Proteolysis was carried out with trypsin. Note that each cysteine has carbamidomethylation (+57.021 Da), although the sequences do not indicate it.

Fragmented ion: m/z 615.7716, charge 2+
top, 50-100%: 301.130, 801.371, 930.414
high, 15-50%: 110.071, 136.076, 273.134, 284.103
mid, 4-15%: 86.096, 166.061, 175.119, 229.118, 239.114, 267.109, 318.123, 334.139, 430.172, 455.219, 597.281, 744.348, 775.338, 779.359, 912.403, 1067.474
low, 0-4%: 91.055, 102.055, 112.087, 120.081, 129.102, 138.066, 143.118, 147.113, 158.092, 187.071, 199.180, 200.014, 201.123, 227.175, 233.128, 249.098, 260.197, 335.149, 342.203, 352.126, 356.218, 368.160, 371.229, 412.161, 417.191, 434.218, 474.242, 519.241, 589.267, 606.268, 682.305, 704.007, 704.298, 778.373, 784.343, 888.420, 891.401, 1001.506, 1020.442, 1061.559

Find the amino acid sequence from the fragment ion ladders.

Precursor (2+) at m/z 615.7716: neutral mass 1229.529 Da.

y ladder, starting at 19.018 for water plus a proton, read from the C-terminus:
y1 175.119: +156.101 = R
y2 335.149: +160.030 = C(+57.02)
y3 434.218: +99.069 = V
y4 597.281: +163.063 = Y
y5 744.348: +147.067 = F
y6 801.371: +57.023 = G
y7 930.414: +129.043 = E
y8 1067.474: +137.060 = H
Whole peptide (MH+) minus the last y ion: 163.06 = Y

b series (read from the N-terminus; start 1.007, a proton):
b2 301.130: +300.123 = a gap that fits H + Y, or N + W (order open)
b3 430.172: +129.042 = E

Matched to YHEGFYVCR, 1229.529 Da calc.

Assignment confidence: 99%
Ion assignments:
930.414  y7
801.371  y6
301.130  b2
110.071  imm. H
136.076  imm. Y
273.134  a2
175.119  y1
1067.474  y8
912.403  y7-H2O
430.172  b3
267.109  internal HE
318.123  y2-NH3
597.281  y4
744.348  y5
239.114  internal HE-CO
334.139  internal EGF
249.098  internal HE-H2O
368.160  internal GFY
434.218  y3
412.161  b3-H2O
417.191  y3-NH3
335.149  y2
158.092  y1-NH3
120.081  imm. F
112.087  imm. R-NH3
187.071  internal EG
784.343  y6-NH3
102.055  imm. E